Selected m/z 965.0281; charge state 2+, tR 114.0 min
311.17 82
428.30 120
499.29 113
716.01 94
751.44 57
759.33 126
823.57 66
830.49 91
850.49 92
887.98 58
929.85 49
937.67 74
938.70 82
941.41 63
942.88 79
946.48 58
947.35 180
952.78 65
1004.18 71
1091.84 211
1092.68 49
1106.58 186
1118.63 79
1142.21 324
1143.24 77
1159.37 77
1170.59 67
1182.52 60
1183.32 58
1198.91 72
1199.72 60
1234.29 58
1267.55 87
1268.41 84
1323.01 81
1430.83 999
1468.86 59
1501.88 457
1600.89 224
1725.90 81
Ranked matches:
1. (cam)-ATVVAPNLFEAGQLSGLGK, 65%
2. something else, 35%
Observed mass: 1928.042 Da
Marked peaks: y8 at 759.33, y9 at 830.49, y11 at 1106.58, y14 at 1430.83, y14++ at 716.01, y15 at 1501.88, y15++ at 751.44, y16 at 1600.89, y17++ at 850.49, b4 at 428.30, b5 at 499.29, b8 at 823.57, b11 at 1170.59, b14 at 1468.86, b17 at 1725.90, y10-H2O at 941.41, b3-H2O at 311.17

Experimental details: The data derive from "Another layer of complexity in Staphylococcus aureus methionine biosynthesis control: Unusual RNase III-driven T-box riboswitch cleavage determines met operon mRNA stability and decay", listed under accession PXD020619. Source species: Staphylococcus aureus subsp. aureus str. Newman. The sample: strain: Newman; material: cells; medium: chemically defined medium without methionine; treatment: methionine addition after methionine deprivation; dose: 10 mM methionine; time: 240 min after methionine addition; method: Orbitrap Elite, label-free. Protease for the digest: trypsin. The spectra were recorded with CID fragmentation. The fragment scans are low resolution (about ±0.5 m/z).